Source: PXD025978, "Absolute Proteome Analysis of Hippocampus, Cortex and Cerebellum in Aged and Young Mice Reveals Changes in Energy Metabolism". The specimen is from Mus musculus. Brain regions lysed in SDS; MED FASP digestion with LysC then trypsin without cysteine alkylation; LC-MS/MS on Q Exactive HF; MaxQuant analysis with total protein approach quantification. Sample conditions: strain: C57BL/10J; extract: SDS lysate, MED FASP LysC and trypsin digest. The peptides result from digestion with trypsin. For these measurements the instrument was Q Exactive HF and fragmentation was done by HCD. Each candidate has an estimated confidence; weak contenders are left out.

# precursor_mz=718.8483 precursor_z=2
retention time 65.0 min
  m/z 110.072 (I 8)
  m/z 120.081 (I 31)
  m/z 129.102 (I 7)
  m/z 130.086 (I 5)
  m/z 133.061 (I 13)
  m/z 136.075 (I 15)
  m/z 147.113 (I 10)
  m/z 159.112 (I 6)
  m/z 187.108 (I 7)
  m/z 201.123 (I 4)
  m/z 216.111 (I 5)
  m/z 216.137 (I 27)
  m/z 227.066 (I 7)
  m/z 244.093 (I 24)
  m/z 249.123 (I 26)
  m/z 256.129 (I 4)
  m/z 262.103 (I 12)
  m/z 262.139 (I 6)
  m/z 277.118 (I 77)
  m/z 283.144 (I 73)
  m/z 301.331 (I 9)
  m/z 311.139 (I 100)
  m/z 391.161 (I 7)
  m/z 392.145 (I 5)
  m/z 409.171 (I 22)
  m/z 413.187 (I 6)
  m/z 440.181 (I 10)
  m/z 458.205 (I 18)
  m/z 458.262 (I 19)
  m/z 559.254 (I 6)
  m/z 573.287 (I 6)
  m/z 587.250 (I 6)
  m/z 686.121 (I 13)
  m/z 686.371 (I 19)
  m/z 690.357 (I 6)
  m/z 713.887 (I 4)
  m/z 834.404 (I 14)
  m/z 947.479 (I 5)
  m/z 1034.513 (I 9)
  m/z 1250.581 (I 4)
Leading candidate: VSSESINFDPVDK - secure
Elemental formula: C62H97N15O24
Theoretical neutral mass: 1435.6831 Da
Error: -0.7 ppm
Share of listed intensity explained: 20%
From protein: Interleukin-6 receptor subunit beta (Il6st, Q00560)
Taxon: Mus musculus
Neutral mass: 1435.682 Da
What each peak is:
m/z 147.113: y1+
m/z 262.139: y2+
m/z 458.262: y4+
m/z 573.287: y5+
m/z 834.404: y7+
m/z 947.479: y8+
m/z 1034.513: y9+
m/z 1250.581: y11+
m/z 187.108: b2+
m/z 129.102: y1-H2O+
m/z 130.086: y1-NH3+
m/z 256.129: b3-H2O+
m/z 159.112: a2+
m/z 120.081: imm F